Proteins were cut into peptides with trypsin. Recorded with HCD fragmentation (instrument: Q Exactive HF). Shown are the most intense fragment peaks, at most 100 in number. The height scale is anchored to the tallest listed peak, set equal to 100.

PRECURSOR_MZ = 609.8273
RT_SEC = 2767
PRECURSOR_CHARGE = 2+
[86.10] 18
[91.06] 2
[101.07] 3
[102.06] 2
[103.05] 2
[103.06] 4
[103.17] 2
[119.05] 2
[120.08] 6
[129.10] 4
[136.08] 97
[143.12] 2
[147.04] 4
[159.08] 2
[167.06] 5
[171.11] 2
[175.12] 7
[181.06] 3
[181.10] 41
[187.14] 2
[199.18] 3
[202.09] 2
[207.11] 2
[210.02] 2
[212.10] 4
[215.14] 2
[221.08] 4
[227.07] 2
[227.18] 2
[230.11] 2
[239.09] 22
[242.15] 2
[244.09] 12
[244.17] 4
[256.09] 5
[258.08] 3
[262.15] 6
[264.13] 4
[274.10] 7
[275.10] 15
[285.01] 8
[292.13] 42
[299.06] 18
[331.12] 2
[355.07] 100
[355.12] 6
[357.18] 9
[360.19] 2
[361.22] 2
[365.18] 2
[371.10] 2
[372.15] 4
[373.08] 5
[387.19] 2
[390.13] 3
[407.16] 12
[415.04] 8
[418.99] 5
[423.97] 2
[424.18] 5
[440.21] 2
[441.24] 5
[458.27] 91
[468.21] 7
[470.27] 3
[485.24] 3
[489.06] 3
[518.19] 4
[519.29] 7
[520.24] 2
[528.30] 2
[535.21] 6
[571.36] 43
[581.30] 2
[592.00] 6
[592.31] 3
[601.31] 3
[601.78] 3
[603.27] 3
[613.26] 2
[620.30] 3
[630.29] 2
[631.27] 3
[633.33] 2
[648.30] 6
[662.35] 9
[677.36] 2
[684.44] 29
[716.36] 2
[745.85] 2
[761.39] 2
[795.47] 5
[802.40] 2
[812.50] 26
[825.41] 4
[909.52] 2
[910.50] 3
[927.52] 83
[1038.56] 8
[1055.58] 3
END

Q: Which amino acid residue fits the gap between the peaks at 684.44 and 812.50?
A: Subtraction gives 128.06, which matches the residue mass of glutamine (Q) (128.06).

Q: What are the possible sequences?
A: YQDQLLPVSR
Match probability: 99%
Next best: none found

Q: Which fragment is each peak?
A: {"y_1+": 175.12, "y_2+": 262.15, "y_3+": 361.22, "y_4+": 458.27, "y_5+": 571.36, "y_6+": 684.44, "y_7+": 812.50, "y_8+": 927.52, "y_9+": 1055.58, "y_9++": 528.30, "b_2+": 292.13, "b_3+": 407.16, "b_4+": 535.21, "b_5+": 648.30, "b_6+": 761.39, "y_4-NH3+": 441.24, "y_7-NH3+": 795.47, "y_8-H2O+": 909.52, "y_8-NH3+": 910.50, "y_9-NH3+": 1038.56, "y_9-H2O++": 519.29, "b_2-NH3+": 275.10, "b_3-NH3+": 390.13, "b_4-NH3+": 518.19, "b_5-H2O+": 630.29, "b_5-NH3+": 631.27, "a_2+": 264.13, "a_5+": 620.30, "p-NH3++": 601.31, "internal-LL-CO": 199.18, "internal-LL": 227.18, "internal-QL": 242.15, "internal-QD": 244.09, "internal-DQL": 357.18, "internal-QDQ": 372.15, "internal-QDQL": 485.24, "imm L/I": 86.10, "imm Q": 101.07, "imm Y": 136.08}